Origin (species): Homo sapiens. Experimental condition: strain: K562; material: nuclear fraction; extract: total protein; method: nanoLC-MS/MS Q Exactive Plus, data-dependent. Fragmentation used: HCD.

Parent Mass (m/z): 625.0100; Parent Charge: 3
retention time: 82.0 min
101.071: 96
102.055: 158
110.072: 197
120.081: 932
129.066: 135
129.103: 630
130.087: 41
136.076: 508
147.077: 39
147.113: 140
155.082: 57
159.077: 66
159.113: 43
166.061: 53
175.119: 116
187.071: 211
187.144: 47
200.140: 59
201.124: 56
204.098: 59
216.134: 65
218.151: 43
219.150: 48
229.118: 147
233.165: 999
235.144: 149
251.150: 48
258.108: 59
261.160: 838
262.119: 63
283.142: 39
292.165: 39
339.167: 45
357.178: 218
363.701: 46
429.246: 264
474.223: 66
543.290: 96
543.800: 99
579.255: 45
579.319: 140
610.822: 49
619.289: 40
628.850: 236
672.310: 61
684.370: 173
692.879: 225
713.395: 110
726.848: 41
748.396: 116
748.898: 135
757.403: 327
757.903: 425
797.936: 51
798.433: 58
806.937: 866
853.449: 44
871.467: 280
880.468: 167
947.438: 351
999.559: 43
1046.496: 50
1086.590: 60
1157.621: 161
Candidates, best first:
1. LFVEQVASKGTGLNPNAK: very high
Mods: none
Theoretical neutral mass: 1872.0105 Da
Matched intensity: 77%
Cleavages seen: 14 of 17
Organism: Homo sapiens
Observed mass: 1872.008 Da
Peak labels:
101.071: 96 immonium Q
102.055: 158 immonium E
110.072: 197 ?
120.081: 932 immonium F
129.066: 135 ?
129.103: 630 y1-H2O
130.087: 41 y1-NH3
136.076: 508 ?
147.077: 39 ?
147.113: 140 y1
155.082: 57 ?
159.077: 66 AS internal
159.113: 43 ?
166.061: 53 ?
175.119: 116 ?
187.071: 211 ?
187.144: 47 ?
200.140: 59 y2-H2O
201.124: 56 y2-NH3
204.098: 59 ?
216.134: 65 SK internal
218.151: 43 y2
219.150: 48 ?
229.118: 147 VE internal
233.165: 999 a2
235.144: 149 ?
251.150: 48 ?
258.108: 59 EQ internal
261.160: 838 b2
262.119: 63 ?
283.142: 39 PNA internal
292.165: 39 ?
339.167: 45 VEQ-H2O internal
357.178: 218 VEQ internal
363.701: 46 ?
429.246: 264 y4
474.223: 66 ?
543.290: 96 y5
543.800: 99 y11(2+)
579.255: 45 ?
579.319: 140 y12(2+)
610.822: 49 ?
619.289: 40 ?
628.850: 236 y13(2+)
672.310: 61 ?
684.370: 173 y14-NH3(2+)
692.879: 225 y14(2+)
713.395: 110 y7
726.848: 41 ?
748.396: 116 y15-H2O(2+)
748.898: 135 y15-H2O(2+) iso1
757.403: 327 y15(2+)
757.903: 425 y15(2+) iso1
797.936: 51 y16-H2O(2+)
798.433: 58 y16-H2O(2+) iso1
806.937: 866 y16(2+)
853.449: 44 y9-H2O
871.467: 280 y9
880.468: 167 y17(2+)
947.438: 351 ?
999.559: 43 y10
1046.496: 50 ?
1086.590: 60 y11
1157.621: 161 y12